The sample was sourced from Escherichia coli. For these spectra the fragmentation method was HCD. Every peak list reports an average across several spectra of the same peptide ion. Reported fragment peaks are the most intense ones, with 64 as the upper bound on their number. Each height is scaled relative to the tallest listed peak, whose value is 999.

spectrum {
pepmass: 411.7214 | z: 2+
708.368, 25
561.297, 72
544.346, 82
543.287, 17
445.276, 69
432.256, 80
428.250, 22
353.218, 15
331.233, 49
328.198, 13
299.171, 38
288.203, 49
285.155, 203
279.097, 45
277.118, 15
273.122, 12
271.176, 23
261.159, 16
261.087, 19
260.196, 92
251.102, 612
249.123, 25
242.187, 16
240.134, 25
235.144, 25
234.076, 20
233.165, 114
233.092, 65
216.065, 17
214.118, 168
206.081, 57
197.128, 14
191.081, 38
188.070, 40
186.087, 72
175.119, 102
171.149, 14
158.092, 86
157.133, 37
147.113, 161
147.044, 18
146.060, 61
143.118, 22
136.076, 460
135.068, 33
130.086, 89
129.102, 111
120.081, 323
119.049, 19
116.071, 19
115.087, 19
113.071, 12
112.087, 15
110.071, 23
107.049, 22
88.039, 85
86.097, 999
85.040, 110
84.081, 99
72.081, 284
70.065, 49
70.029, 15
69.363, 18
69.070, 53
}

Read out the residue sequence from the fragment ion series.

From precursor m/z 411.7214 and charge 2+, the neutral mass comes to 821.428 Da.

y ions read from the C-terminal end; the starting point is water plus a proton (19.018):
y1 147.113: +128.095 = K
y2 260.196: +113.083 = L/I
y3 331.233: +71.037 = A
y4 445.276: +114.043 = N
y5 544.346: +99.070 = V
From the final y ion to the whole peptide (MH+): 278.09 = possibly D + Y, or F + M, or M + M(+15.99) (order not shown)

Partial sequence: [278.09 Da]VNALK. L stands for leucine or isoleucine, which have the same mass.

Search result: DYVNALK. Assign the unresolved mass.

- DY: calculated 278.090, observed 278.09
The whole peptide comes to 821.428 Da, against 821.428 measured.

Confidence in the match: near certain
Matched peaks: 147.113: y1, 260.196: y2, 331.233: y3, 445.276: y4, 544.346: y5, 279.097: b2, 129.102: y1-H2O, 130.086: y1-NH3, 242.187: y2-H2O, 428.250: y4-NH3, 261.087: b2-H2O, 88.039: a1, 251.102: a2, 158.092: internal NA-CO, 186.087: internal NA, 214.118: internal VN, 285.155: internal VNA, 299.171: internal NAL, 72.081: V immonium, 84.081: K-NH3 immonium, 86.097: L/I immonium, 136.076: Y immonium